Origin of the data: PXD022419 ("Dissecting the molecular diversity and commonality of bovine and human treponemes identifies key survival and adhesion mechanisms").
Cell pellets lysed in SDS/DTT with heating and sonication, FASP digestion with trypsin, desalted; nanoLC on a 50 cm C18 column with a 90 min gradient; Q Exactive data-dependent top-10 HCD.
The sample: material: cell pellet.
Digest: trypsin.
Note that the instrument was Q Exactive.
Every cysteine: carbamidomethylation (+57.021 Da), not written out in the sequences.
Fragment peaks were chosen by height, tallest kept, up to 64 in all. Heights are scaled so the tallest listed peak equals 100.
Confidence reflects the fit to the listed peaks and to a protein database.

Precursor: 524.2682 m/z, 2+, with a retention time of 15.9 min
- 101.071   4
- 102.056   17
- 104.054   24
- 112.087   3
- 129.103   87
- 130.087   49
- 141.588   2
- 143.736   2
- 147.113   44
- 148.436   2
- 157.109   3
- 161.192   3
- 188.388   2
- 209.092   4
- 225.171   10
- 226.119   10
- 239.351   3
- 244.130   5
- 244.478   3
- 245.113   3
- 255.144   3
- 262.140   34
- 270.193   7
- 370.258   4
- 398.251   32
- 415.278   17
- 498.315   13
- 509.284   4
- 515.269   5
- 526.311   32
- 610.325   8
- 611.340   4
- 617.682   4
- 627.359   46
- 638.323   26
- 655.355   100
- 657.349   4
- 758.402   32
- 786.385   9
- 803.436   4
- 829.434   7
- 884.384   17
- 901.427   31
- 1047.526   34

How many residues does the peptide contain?
Residues: 8.

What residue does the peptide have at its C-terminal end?
That is lysine (K).

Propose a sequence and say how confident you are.
#1 RIQQEMDK (confidence 99%)

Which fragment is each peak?
- 147.113: y1
- 262.140: y2
- 270.193: b2
- 398.251: b3
- 526.311: b4
- 655.355: b5
- 786.385: b6
- 901.427: b7
- 129.103: y1-H2O
- 130.087: y1-NH3
- 244.130: y2-H2O
- 245.113: y2-NH3
- 509.284: b4-NH3
- 255.144: b4-NH3^2+
- 638.323: b5-NH3
- 370.258: a3
- 498.315: a4
- 627.359: a5
- 758.402: a6
- 1047.526: precursor
- 101.071: Imm-Q
- 102.056: Imm-E
- 104.054: Imm-M
- 112.087: Imm-R-NH3

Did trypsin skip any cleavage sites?
Cleavage did not occur after R1; the total is 1.

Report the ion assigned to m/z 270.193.
The ion b2 gives the peak at m/z 270.193; it corresponds to the first 2 residues (RI), charge 1+.

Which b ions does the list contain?
b2, b3, b4, b5, b6 and b7.

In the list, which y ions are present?
y1 and y2.